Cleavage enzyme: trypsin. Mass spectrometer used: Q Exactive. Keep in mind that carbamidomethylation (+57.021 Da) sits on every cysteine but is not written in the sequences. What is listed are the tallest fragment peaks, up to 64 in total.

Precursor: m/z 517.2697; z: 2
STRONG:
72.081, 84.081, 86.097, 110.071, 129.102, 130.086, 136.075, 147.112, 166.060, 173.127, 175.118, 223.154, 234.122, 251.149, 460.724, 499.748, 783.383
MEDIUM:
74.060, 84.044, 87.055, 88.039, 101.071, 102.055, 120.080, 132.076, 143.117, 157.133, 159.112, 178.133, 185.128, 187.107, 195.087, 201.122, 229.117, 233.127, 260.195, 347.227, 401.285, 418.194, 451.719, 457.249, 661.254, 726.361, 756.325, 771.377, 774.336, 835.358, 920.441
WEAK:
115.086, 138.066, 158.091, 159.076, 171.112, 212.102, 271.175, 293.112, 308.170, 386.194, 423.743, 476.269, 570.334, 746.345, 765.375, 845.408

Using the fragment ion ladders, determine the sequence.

Neutral mass 1032.525 Da (precursor m/z 517.2697, 2+).

y series, reading in from the C-terminus, initial value water plus a proton (19.018):
y1 147.112: +128.094 = K
y2 260.195: +113.083 = L/I
y3 347.227: +87.032 = S
y4 476.269: +129.042 = E
y6 726.361: +250.092 = maybe S + Y; order not shown
y7 783.383: +57.022 = G
y8 920.441: +137.058 = H
End of the y ladder to MH+: 113.09 = L/I

b series, read from the N-terminus, starting from a proton (1.007):
b2 251.149: +250.142 = maybe H + L/I; order not shown
b3 308.170: +57.021 = G
b? 774.336: +466.166 = a stretch of undetermined residues
Going from the last b ion to the whole peptide (MH+ minus water): 241.19 = maybe K + L/I; order not shown

These steps get as far as LHG<gap 250.092>ESLK, leaving the gaps open. Any L could be I.

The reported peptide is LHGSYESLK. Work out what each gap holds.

250.092 = SY (calculated 250.095)
Calculated mass 1032.524 Da; observed 1032.525 Da.

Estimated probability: 99%
Fragment matches: 86.097 [L/I immonium]; 460.724 [y8²⁺]; 251.149 [b2]; 783.383 [y7]; 147.112 [y1]; 110.071 [H immonium]; 129.102 [y1-H2O]; 84.081 [K-NH3 immonium]; 130.086 [y1-NH3]; 173.127 [internal-SL-CO]; 223.154 [a2]; 136.075 [Y immonium]; 347.227 [y3]; 102.055 [E immonium]; 84.044 [E-H2O immonium]; 201.122 [internal-SL]; 451.719 [y8-H2O²⁺]; 195.087 [internal-HG]; 260.195 [y2]; 774.336 [b7]; 756.325 [b7-H2O]; 726.361 [y6]; 920.441 [y8]; 308.170 [b3]; 293.112 [internal-YE]; 746.345 [a7]; 476.269 [y4]; 765.375 [y7-H2O]